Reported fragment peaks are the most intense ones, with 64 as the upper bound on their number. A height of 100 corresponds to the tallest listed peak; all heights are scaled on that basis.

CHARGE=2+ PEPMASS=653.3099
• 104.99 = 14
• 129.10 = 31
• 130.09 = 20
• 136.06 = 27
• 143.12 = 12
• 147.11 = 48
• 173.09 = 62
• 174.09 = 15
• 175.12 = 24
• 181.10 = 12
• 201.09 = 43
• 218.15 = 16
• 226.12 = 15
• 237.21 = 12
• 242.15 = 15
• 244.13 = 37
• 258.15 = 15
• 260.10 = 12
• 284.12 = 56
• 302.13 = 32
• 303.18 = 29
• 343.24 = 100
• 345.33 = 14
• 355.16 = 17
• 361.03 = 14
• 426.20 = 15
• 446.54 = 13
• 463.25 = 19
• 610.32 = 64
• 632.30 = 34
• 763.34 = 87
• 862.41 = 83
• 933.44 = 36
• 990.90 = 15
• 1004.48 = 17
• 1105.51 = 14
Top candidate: AETAAVMAEEQR (0.99)
Modified residues: none; Mass error: +1.7 ppm; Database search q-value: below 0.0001; Precursor neutral mass: 1304.605 Da; Stretches of unproven order: A1-E2, A8-E10
Interpreted peaks: 175.12 [y1 +R] | 303.18 [y2 +Q] | 632.30 [y5 +AEE] | 763.34 [y6 +M] | 862.41 [y7 +V] | 933.44 [y8 +A] | 1004.48 [y9 +A] | 201.09 [b2 +AE] | 302.13 [b3 +T] | 284.12 [b3-H2O] | 355.16 [b4-H2O] | 426.20 [b5-H2O] | 173.09 [a2] | 226.12 [TAA-H2O internal] | 242.15 [AAV internal] | 244.13 [TAA internal]

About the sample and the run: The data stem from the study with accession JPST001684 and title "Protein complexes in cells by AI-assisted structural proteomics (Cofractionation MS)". Species of origin: Bacillus subtilis subsp. subtilis str. 168. Sample conditions: strain: 168. The proteins had been digested by trypsin. MS/MS acquired on Q Exactive.